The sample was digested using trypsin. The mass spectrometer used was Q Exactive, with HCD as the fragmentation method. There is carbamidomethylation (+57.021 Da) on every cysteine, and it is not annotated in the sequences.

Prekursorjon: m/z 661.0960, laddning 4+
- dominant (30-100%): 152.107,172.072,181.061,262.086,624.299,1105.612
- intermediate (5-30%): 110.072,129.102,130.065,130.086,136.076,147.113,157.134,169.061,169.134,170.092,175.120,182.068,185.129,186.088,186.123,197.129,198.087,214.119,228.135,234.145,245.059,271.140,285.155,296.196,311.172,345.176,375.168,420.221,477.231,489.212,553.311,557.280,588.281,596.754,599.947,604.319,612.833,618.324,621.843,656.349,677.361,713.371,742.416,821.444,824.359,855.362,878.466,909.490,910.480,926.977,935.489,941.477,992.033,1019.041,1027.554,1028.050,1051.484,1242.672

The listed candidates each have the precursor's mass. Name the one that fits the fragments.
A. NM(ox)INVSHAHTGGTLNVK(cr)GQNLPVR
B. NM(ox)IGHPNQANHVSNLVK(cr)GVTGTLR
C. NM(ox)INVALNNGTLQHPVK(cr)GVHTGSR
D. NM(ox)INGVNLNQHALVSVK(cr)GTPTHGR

Answer: C

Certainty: high
Ions assigned:
- 110.072: imm H
- 175.120: y1
- 198.087: b2-CH4SO
- 245.059: b2-NH3
- 262.086: b2
- 285.155: int. NVA
- 311.172: b3-CH4SO
- 375.168: b3
- 420.221: y4
- 489.212: b4
- 553.311: y10 2+
- 557.280: y5
- 588.281: b5
- 612.833: y11-H2O 2+
- 621.843: y11 2+
- 656.349: y6
- 677.361: y12-NH3 2+
- 713.371: y7
- 742.416: y13 2+
- 821.444: y15 2+
- 878.466: y16 2+
- 909.490: y8
- 926.977: y17-NH3 2+
- 935.489: y17 2+
- 992.033: y18 2+
- 1019.041: y19-NH3 2+
- 1027.554: y19 2+
- 1028.050: y19 2+ isotope
- 1105.612: y10
- 1242.672: y11